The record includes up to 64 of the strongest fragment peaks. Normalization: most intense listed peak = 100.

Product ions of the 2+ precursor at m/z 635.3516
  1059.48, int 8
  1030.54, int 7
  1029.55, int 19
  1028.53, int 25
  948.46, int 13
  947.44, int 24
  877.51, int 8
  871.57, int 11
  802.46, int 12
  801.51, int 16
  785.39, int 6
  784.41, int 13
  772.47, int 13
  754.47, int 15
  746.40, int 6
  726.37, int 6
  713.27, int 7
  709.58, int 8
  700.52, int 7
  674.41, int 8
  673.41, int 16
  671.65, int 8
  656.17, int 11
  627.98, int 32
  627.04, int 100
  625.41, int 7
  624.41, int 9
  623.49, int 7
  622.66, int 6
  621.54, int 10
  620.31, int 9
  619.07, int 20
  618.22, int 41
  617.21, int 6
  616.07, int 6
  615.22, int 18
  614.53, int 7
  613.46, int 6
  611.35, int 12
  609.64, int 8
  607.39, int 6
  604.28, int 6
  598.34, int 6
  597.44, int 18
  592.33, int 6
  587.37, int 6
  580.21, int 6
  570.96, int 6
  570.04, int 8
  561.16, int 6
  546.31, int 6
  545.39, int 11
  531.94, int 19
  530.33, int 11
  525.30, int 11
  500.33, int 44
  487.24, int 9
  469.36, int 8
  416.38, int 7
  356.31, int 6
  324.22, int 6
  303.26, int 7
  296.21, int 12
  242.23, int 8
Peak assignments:
mz,ion
242.23,b(2)
303.26,y(2)
356.31,b(3)
416.38,y(3)
469.36,b(4)
545.39,y(4)
597.44,b(5)
598.34,b(5) isotope
673.41,y(5)
674.41,y(5) isotope
801.51,y(6)
1028.53,y(8)
1029.55,y(8) isotope
Peptide candidates:
#1 LQNLQQEIQR 99%
Modifications: none; Precursor mass error: +3.9 ppm; Neutral mass: 1268.689 Da; Residues the ladder does not order: L1-Q2, Q9-R10

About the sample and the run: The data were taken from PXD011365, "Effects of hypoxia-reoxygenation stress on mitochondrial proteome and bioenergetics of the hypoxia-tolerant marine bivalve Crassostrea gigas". The sample analysed here came from Magallana gigas. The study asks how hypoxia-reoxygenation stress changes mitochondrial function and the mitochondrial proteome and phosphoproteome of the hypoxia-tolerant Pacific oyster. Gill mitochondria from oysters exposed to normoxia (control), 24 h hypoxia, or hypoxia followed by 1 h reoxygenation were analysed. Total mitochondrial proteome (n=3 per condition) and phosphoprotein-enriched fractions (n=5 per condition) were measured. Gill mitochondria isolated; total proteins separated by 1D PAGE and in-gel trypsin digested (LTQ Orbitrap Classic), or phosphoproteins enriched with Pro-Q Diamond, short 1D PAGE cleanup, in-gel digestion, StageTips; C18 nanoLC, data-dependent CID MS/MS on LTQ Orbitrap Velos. Experimental condition: material: gill mitochondria; extract: phosphoprotein-enriched mitochondrial proteins. The digesting enzyme was trypsin. Fragment m/z values are accurate only to about 0.5.